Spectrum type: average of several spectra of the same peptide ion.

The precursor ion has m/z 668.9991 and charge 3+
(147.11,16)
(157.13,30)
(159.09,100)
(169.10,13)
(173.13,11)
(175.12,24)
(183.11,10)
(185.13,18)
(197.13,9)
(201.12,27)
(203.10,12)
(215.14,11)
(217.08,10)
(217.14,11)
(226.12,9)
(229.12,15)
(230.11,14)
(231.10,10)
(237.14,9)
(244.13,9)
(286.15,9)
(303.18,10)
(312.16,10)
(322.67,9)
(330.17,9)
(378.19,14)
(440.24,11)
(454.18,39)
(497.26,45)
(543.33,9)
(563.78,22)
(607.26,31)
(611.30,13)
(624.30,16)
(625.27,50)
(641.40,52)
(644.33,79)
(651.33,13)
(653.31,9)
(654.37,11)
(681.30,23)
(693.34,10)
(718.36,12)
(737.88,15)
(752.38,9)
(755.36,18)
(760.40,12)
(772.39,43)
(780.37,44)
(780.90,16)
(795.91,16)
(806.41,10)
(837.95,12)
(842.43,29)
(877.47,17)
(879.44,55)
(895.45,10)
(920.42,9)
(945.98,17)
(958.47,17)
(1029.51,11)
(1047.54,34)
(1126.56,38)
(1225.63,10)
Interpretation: VEWEHVVPAWQFGHQR
Confidence: firm
Other possibilities: none in contention
PTMs: none
Chemical formula: C94H129N27O23
Bonds covered: 13 of 15
Source protein: Endonuclease-1 (endA, P25736)
Residues: 80-95
Organism: Escherichia coli
Residues the ladder does not order: V1-E2, E4-H5
Peak identities: Imm-W = 159.09, y5 = 644.33, b7 = 879.44, y4 = 497.26, b6 = 780.37, y6 = 772.39, y9 = 1126.56, b9 = 1047.54, a2 = 201.12, y1 = 175.12, b5 = 681.30, y9²⁺ = 563.78, y6-NH3 = 755.36, y7 = 958.47, y13²⁺ = 795.91, b2 = 229.12, y6-NH3²⁺ = 378.19, int(PA) = 169.10, y3 = 440.24, y8 = 1029.51, y2 = 303.18, y10 = 1225.63, y2-NH3 = 286.15, y5²⁺ = 322.67, a5 = 653.31, int(VP) = 197.13, int(HV) = 237.14, a6 = 752.38

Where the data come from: Taxon: Escherichia coli. The technique used to fragment the peptides was HCD.